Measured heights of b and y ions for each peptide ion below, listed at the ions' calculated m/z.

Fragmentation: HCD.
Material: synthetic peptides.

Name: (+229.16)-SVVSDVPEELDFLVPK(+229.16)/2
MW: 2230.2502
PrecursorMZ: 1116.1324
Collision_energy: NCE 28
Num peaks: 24
317.202 30 b1
376.276 20 y1
416.271 60 b2
473.328 999 y2
515.339 100 b3
572.397 120 y3
602.371 30 b4
685.481 30 y4
717.398 310 b5
815.451 10 y12 2+
816.466 390 b6
832.549 100 y5
947.576 20 y6
1042.562 30 b8
1060.660 20 y7
1171.604 30 b9
1189.703 10 y8
1284.688 20 b10
1399.715 70 b11
1415.798 110 y10
1514.867 40 y11
1546.784 20 b12
1659.868 30 b13
1758.936 70 b14

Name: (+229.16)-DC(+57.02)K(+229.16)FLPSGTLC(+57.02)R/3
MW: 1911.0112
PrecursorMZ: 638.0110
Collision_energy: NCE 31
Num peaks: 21
175.119 280 y1
335.150 20 y2
345.197 190 b1
395.697 100 y7 2+
431.746 150 b3 2+
505.281 579 b4 2+
561.823 999 b5 2+
610.349 40 b6 2+
653.865 90 b7 2+
682.376 80 b8 2+
693.335 90 y6
704.403 60 y10 2+
732.900 290 b9 2+
784.418 250 y11 2+
789.442 170 b10 2+
790.388 889 y7
869.457 200 b11 2+
903.472 110 y8
1009.554 50 b4
1050.540 70 y9
1122.638 70 b5

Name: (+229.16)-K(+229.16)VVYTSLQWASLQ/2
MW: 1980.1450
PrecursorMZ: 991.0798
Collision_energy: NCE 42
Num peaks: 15
147.076 420 y1
260.160 120 y2
347.193 10 y3
568.858 999 b6 2+
587.428 460 b1
625.400 280 b7 2+
686.497 290 b2
689.429 400 b8 2+
782.469 10 b9 2+
785.565 280 b3
948.628 170 b4
1049.676 120 b5
1136.708 160 b6
1249.792 90 b7
1377.851 90 b8

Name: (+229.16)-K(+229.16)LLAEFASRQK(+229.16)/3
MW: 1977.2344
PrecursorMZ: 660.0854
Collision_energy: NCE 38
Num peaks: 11
376.276 799 y1
407.302 400 b3 2+
483.290 999 y6 2+
504.334 400 y2
507.342 599 b5 2+
580.876 400 b6 2+
587.428 200 b1
616.394 400 b7 2+
659.910 799 b8 2+
737.961 200 b9 2+
1013.676 400 b5

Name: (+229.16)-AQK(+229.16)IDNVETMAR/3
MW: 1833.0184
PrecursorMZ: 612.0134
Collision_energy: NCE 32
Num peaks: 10
175.119 856 y1
393.766 143 b3 2+
478.244 285 y4
507.821 999 b5 2+
564.843 143 b6 2+
614.377 285 b7 2+
678.898 285 b8 2+
729.422 285 b9 2+
820.398 428 y7
830.461 143 b11 2+

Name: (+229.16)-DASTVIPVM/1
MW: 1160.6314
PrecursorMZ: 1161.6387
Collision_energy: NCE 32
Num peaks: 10
345.197 40 b1
346.180 30 y3
416.234 50 b2
459.264 20 y4
503.266 80 b3
604.314 420 b4
703.382 999 b5
816.466 819 b6
913.519 30 b7
1012.588 40 b8

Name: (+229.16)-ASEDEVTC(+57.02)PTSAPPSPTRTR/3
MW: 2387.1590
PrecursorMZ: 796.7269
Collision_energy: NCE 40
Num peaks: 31
175.119 180 y1
276.167 50 y2
301.207 140 b1
315.688 50 y5 2+
359.204 30 y6 2+
388.239 50 b2
407.730 160 y7 2+
456.257 460 y8 2+
491.775 50 y9 2+
517.282 130 b3
535.291 40 y10 2+
630.368 60 y5
632.309 579 b4
634.341 90 y12 2+
714.357 30 y13 2+
717.400 50 y6
761.352 999 b5
764.880 70 y14 2+
814.453 200 y7
860.420 529 b6
878.936 110 y16 2+
911.506 310 y8
936.449 40 y17 2+
961.468 330 b7
982.543 50 y9
1044.487 30 y19 2+
1069.575 50 y10
1107.531 70 b19 2+
1121.498 270 b8
1170.623 30 y11
1267.675 70 y12

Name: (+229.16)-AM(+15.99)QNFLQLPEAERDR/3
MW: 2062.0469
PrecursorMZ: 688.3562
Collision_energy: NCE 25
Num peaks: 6
175.119 999 y1
223.627 666 y3 2+
323.667 333 y5 2+
436.715 666 y7 2+
837.413 333 b5
872.422 666 y7

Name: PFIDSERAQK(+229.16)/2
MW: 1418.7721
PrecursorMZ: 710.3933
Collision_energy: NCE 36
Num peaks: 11
245.128 350 b2
358.213 70 b3
376.276 300 y1
473.239 110 b4
474.277 999 y6 2+
504.334 100 y2
531.791 80 y7 2+
575.371 150 y3
661.867 140 y9 2+
845.415 80 b7
1175.658 110 y8

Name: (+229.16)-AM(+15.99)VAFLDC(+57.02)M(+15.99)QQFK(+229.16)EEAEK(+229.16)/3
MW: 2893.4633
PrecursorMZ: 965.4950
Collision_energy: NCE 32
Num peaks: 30
301.207 666 b1
376.276 999 y1
448.243 311 b2
505.318 344 y2
547.311 333 b3
576.355 655 y3
596.353 389 y6 2+
618.348 422 b4
669.887 344 y7 2+
705.398 477 y4
733.916 300 y8 2+
765.417 333 b5
797.946 255 y9 2+
834.441 621 y5
871.463 111 y10 2+
878.501 289 b6
951.479 677 y11 2+
993.528 633 b7
1008.992 178 y12 2+
1031.022 111 b13 2+
1065.534 155 y13 2+
1095.544 89 b14 2+
1139.068 244 y14 2+
1153.558 144 b8
1160.065 111 b15 2+
1174.587 311 y15 2+
1191.698 377 y6
1224.121 155 y16 2+
1260.105 111 b17 2+
1466.826 111 y8

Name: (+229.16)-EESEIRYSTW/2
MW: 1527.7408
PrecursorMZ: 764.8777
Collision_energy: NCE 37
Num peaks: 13
205.097 171 y1
306.145 134 y2
359.213 219 b1
487.261 219 b6 2+
488.255 207 b2
575.287 158 b3
612.309 49 b8 2+
662.833 85 b9 2+
704.330 999 b4
817.414 268 b5
825.425 426 y6
1041.500 244 y8
1170.543 244 y9

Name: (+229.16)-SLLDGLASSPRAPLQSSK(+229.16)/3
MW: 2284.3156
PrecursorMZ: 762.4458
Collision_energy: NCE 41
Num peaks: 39
317.202 839 b1
376.276 340 y1
430.286 619 b2
444.771 50 y6 2+
463.308 270 y2
480.290 20 y7 2+
543.370 310 b3
550.340 460 y3
558.340 10 y8 2+
606.867 160 y9 2+
650.383 90 y10 2+
658.397 999 b4
663.883 150 b11 2+
678.398 320 y4
693.899 60 y11 2+
699.401 40 b12 2+
715.419 699 b5
729.417 90 y12 2+
785.959 40 y13 2+
791.482 140 y5
804.470 40 b14 2+
814.470 749 y14 2+
828.503 370 b6
868.499 40 b15 2+
871.984 120 y15 2+
888.535 539 y6
899.540 270 b7
912.015 20 b16 2+
928.526 110 y16 2+
955.531 30 b17 2+
959.572 230 y7
985.068 90 y17 2+
986.572 130 b8
1073.604 100 b9
1170.657 20 b10
1386.790 40 y11
1457.827 40 y12
1627.933 20 y14
1742.960 20 y15

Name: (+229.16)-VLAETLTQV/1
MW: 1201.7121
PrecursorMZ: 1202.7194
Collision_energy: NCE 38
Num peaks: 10
246.145 20 y2
329.239 999 b1
347.193 20 y3
442.323 869 b2
513.360 649 b3
642.402 949 b4
743.450 739 b5
856.534 220 b6
957.582 90 b7
1085.640 20 b8

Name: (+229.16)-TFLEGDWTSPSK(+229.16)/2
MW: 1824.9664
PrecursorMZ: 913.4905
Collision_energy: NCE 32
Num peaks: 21
331.218 350 b1
376.276 260 y1
463.308 40 y2
478.286 390 b2
560.361 939 y3
591.370 370 b3
647.393 519 y4
720.413 519 b4
748.440 330 y5
777.434 120 b5
892.461 999 b6
934.520 759 y6
1049.547 100 y7
1078.541 190 b7
1106.568 400 y8
1179.588 190 b8
1235.611 220 y9
1266.620 210 b9
1348.695 140 y10
1450.705 40 b11
1495.763 130 y11